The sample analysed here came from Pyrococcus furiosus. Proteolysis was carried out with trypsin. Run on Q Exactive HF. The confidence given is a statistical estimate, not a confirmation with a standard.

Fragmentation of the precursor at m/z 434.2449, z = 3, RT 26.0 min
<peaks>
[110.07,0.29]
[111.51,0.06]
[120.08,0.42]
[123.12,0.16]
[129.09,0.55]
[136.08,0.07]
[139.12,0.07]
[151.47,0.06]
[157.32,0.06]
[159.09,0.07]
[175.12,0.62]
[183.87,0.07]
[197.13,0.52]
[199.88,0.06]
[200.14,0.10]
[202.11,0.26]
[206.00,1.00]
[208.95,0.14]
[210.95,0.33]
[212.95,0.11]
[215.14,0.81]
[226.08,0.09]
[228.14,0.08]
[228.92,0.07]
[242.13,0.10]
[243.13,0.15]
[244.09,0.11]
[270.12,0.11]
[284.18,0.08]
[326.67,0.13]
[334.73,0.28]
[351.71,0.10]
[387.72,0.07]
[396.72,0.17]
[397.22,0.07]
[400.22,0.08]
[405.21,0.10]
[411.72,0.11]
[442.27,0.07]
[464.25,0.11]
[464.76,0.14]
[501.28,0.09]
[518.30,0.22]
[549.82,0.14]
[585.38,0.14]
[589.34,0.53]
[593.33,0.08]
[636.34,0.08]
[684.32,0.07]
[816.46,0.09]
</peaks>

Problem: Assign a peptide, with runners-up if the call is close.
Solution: EILENLANTKR (confidence 99%)

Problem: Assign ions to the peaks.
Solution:
* 175.12 = y1
* 518.30 = y4
* 589.34 = y5
* 351.71 = y6(2+)
* 816.46 = y7
* 243.13 = b2
* 501.28 = y4-NH3
* 400.22 = y7-NH3(2+)
* 464.25 = y8-H2O(2+)
* 215.14 = a2